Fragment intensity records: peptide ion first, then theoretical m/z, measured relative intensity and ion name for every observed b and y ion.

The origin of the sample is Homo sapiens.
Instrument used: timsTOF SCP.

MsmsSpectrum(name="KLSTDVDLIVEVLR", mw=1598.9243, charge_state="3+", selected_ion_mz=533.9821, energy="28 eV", mass=[387.271, 516.314, 545.293, 615.382, 644.361, 728.466, 759.388, 841.551, 872.472, 956.578, 985.556], RelativeIntensity=[100, 87, 75, 42, 83, 38, 59, 59, 66, 34, 15], annotation=["y3", "y4", "b5", "y5", "b6", "y6", "b7", "y7", "b8", "y8", "b9"])

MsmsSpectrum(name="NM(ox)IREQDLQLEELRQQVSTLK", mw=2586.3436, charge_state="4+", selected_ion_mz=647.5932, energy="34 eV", mass=[262.086, 452.203, 508.745, 536.827, 601.349, 660.313, 665.870, 722.412, 786.441, 842.983, 903.399, 1016.483], RelativeIntensity=[80, 97, 71, 69, 76, 41, 59, 100, 93, 69, 53, 71], annotation=["b2", "b7^2", "b8^2", "y9^2", "y10^2", "b5", "y11^2", "y12^2", "y13^2", "y14^2", "b7", "b8"])

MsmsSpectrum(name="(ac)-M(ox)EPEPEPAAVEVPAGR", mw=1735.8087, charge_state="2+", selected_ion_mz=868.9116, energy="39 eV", mass=[319.096, 400.230, 416.149, 499.299, 545.191, 628.341, 727.410, 771.287, 798.447, 868.339, 939.376, 966.537, 1010.414, 1109.482, 1192.632], RelativeIntensity=[79, 53, 85, 74, 29, 39, 55, 44, 39, 100, 36, 11, 34, 28, 28], annotation=["b2", "y4", "b3", "y5", "b4", "y6", "y7", "b6", "y8", "b7", "b8", "y10", "b9", "b10", "y12"])